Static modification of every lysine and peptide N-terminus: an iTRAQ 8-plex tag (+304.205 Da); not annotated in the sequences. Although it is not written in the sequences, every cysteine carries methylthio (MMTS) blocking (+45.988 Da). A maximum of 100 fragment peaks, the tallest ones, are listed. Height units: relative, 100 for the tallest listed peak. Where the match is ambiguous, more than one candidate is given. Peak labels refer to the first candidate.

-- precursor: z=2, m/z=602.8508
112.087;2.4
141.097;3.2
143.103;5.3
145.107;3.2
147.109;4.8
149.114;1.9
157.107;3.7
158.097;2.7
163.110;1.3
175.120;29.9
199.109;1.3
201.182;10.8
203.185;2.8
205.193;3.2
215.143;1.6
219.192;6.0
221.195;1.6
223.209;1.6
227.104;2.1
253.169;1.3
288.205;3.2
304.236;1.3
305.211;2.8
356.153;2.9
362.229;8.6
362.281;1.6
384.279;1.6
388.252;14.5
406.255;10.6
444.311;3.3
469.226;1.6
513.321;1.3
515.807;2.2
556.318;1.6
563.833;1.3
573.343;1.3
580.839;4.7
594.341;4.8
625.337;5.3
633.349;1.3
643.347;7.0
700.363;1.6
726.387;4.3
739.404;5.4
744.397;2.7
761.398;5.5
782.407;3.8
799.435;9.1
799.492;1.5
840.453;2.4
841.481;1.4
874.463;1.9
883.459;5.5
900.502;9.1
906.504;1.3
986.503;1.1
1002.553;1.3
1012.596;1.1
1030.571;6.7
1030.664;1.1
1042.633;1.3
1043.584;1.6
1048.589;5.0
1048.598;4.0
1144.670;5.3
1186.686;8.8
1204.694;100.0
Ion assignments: y1 at 175.120; y3 at 444.311; y4 at 573.343; y6 at 799.435; b1 at 406.255; b4 at 761.398; b5 at 874.463; b6 at 1030.571; y1-H2O at 157.107; y4-NH3 at 556.318; y6-NH3 at 782.407; precursor-NH3++ at 594.341; precursor at 1204.694; int PEEI at 469.226; imm. R-NH3 at 112.087; whole tag at 305.211
Likeliest peptide: TPEEIRR 55%; or TPEELRR 20%
Observed mass: 1203.687 Da

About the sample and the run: Organism: Homo sapiens. Sample conditions: strain: Calu-3; material: cells. Digestion protease: trypsin. Run on TripleTOF 5600.